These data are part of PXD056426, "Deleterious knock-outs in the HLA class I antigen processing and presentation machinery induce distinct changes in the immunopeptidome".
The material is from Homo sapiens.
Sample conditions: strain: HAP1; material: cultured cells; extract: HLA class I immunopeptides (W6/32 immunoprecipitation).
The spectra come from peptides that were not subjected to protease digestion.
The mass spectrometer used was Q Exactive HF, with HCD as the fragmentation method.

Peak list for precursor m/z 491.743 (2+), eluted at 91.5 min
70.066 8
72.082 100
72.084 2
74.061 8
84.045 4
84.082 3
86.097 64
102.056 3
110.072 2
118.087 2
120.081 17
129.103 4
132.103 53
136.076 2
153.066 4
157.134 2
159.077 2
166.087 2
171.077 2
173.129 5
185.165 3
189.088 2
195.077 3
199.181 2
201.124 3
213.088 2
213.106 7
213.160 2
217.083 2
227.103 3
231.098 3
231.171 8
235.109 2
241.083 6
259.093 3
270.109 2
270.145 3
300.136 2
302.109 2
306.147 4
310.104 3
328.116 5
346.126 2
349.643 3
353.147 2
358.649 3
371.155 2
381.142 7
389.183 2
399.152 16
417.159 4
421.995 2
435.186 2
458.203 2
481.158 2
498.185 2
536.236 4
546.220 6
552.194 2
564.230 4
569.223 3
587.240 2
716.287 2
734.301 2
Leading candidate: EESAFSTVL 0.99
PTMs: none; Theoretical neutral mass: 981.4655 Da; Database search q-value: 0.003; Source protein: DmX-like protein 1 (DMXL1, Q9Y485); Measured neutral mass: 981.471 Da; Residues the ladder does not order: S6-T7
Fragment ions: 72.082 imm(V), 74.061 imm(T), 84.045 imm(E-H2O), 86.097 imm(L/I), 102.056 a1, 120.081 imm(F), 132.103 y1, 159.077 internal-SA, 171.077 internal-ST-H2O, 173.129 internal-TV-CO, 189.088 internal-ST, 201.124 internal-TV, 213.160 y2-H2O, 217.083 internal-ES, 231.098 a2, 231.171 y2, 235.109 internal-FS, 241.083 b2-H2O, 259.093 b2, 306.147 internal-SAF, 328.116 b3-H2O, 346.126 b3, 399.152 b4-H2O, 417.159 b4, 435.186 internal-ESAF, 536.236 a5, 546.220 b5-H2O, 564.230 b5, 734.301 b7-H2O